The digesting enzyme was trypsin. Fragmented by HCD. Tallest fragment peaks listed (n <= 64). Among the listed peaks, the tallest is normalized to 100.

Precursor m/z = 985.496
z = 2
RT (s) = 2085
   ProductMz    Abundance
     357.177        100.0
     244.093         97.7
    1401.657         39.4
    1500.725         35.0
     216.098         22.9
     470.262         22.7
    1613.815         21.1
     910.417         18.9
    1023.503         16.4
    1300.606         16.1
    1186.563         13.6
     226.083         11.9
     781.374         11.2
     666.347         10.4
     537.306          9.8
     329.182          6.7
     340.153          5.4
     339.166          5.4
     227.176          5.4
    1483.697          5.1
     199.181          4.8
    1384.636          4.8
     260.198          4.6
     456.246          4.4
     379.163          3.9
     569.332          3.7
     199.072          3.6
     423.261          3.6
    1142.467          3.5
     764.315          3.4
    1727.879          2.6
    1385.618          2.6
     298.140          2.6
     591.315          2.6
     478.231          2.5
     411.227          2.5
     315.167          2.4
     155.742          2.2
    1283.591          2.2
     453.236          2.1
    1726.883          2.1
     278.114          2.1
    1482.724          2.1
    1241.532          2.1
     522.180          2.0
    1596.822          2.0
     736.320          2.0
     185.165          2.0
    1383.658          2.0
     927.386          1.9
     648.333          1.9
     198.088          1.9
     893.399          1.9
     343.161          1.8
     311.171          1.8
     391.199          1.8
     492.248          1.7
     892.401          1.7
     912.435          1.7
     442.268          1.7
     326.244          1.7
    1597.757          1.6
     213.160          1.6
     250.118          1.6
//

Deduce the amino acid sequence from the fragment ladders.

Given a precursor m/z of 985.496 and a charge of 2+, the neutral mass equals 1968.977 Da.

The y-ion series, read from the C-terminus, with a start of 19.018 (water plus a proton):
y2 260.198: +241.180 = a gap, perhaps K + L/I
y3 423.261: +163.063 = Y
y4 537.306: +114.045 = N
y5 666.347: +129.041 = E
y6 781.374: +115.027 = D
y7 910.417: +129.043 = E
y8 1023.503: +113.086 = L/I
y9 1186.563: +163.060 = Y
y10 1300.606: +114.043 = N
y11 1401.657: +101.051 = T
y12 1500.725: +99.068 = V
y13 1613.815: +113.090 = L/I
y14 1726.883: +113.068 = L/I
Subtract the last y ion from the whole peptide (MH+): 243.10 = a gap, perhaps D + Q, or E + N, or G + W

b series, read from the N-terminus, starting from a proton (1.007):
b2 244.093: +243.086 = a gap, perhaps D + Q, or E + N, or G + W
b3 357.177: +113.084 = L/I
b4 470.262: +113.085 = L/I
b5 569.332: +99.070 = V

Partial sequence: <gap 243.086>LLVTNYLEDENY<gap 241.180>. L = Leu or Ile.

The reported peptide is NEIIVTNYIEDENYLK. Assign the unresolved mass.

The gap of 243.086 is NE, calculated 243.086.
The gap of 241.180 is LK, calculated 241.179.
Peptide mass: 1968.968 Da (calculated).

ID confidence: very strong, 99%
Peak identities: {"internal IV-CO": 185.165, "internal II-CO": 199.181, "internal IV": 213.160, "a2+": 216.098, "b2-H2O+": 226.083, "internal II": 227.176, "b2+": 244.093, "internal NY-CO": 250.118, "y2+": 260.198, "internal NY": 278.114, "internal VTN": 315.167, "internal IIV": 326.244, "a3+": 329.182, "b3-H2O+": 339.166, "b3-NH3+": 340.153, "b3+": 357.177, "internal TNY": 379.163, "internal NYI": 391.199, "y3+": 423.261, "a4+": 442.268, "b4-NH3+": 453.236, "b4+": 470.262, "internal VTNY": 478.231, "internal TNYI": 492.248, "internal DENY": 522.180, "y4+": 537.306, "b5+": 569.332, "y5-H2O+": 648.333, "y5+": 666.347, "y6+": 781.374, "y7-H2O+": 892.401, "y7-NH3+": 893.399, "y7+": 910.417, "y8+": 1023.503, "y9+": 1186.563, "y10-NH3+": 1283.591, "y10+": 1300.606, "y11-H2O+": 1383.658, "y11-NH3+": 1384.636, "y11+": 1401.657, "y12-H2O+": 1482.724, "y12-NH3+": 1483.697, "y12+": 1500.725, "y13+": 1613.815, "y14+": 1726.883, "y14+ isotope": 1727.879}